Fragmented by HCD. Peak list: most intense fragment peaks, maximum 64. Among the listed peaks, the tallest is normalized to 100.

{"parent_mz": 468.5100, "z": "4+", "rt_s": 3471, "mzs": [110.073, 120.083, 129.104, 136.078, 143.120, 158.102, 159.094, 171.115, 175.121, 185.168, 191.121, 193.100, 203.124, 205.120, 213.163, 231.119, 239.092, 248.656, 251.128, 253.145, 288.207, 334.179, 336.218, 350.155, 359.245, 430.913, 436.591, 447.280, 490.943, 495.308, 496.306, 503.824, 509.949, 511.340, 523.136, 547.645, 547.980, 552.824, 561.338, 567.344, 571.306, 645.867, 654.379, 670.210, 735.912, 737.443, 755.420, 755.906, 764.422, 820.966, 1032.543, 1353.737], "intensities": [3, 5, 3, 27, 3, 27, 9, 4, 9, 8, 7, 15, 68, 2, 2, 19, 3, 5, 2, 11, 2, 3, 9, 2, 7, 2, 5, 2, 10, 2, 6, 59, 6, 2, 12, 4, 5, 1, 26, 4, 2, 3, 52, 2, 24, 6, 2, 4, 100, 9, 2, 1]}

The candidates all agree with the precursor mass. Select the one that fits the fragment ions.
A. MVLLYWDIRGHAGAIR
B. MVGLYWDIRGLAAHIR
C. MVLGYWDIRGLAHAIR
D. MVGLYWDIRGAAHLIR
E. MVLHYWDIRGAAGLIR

Option C: MVLGYWDIRGLAHAIR. b and y ions matched in the spectrum: 8 for A, 17 for B, 19 for C, 14 for D and 7 for E.

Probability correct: 99%
Fragment annotation: 175.121 y1; 288.207 y2; 359.245 y3; 496.306 y4; 248.656 y4²⁺; 567.344 y5; 447.280 y8²⁺; 503.824 y9²⁺; 336.218 y9³⁺; 561.338 y10²⁺; 654.379 y11²⁺; 436.591 y11³⁺; 735.912 y12²⁺; 490.943 y12³⁺; 764.422 y13²⁺; 509.949 y13³⁺; 820.966 y14²⁺; 547.645 y14³⁺; 231.119 b2; 495.308 y9-NH3²⁺; 552.824 y10-NH3²⁺; 645.867 y11-NH3²⁺; 755.420 y13-H2O²⁺; 755.906 y13-NH3²⁺; 203.124 a2; 143.120 int(LG-CO); 171.115 int(LG); 185.168 int(VL-CO); 213.163 int(VL); 334.179 int(LGY); 350.155 int(YW); 571.306 int(WDIR); 110.073 Imm-H; 136.078 Imm-Y; 159.094 Imm-W; 547.980 y14³⁺ iso1